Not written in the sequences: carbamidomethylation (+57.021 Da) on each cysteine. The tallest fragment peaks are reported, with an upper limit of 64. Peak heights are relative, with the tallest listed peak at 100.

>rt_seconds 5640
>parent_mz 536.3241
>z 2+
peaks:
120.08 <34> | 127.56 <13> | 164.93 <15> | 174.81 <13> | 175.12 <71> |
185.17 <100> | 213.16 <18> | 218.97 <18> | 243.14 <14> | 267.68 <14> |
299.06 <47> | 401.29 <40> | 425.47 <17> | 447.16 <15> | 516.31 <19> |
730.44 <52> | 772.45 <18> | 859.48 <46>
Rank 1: VLETIDIIR
Match confidence: confident, 99%
Modified residues: none | Monoisotopic mass: 1070.6336 Da | Share of listed intensity explained: 61% | Bonds covered: 5 of 8 | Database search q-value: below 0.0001 | Source protein: Valine--pyruvate aminotransferase (avtA, B4EZ92) | Taxon: Proteus mirabilis
Marked peaks:
- a(2), 185.17
- y(1), 175.12
- y(6), 730.44
- y(7), 859.48
- y(3), 401.29
- y(4), 516.31
- b(2), 213.16

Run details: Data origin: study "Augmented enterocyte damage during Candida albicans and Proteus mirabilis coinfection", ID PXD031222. Species listed for the study: Candida albicans and Proteus mirabilis HI4320. Sample details: strain: HI4320; medium: KBM cell culture medium; treatment: none (unconditioned medium); time: 5 h. Enzymatic digestion was performed using trypsin. Measured on Q Exactive HF.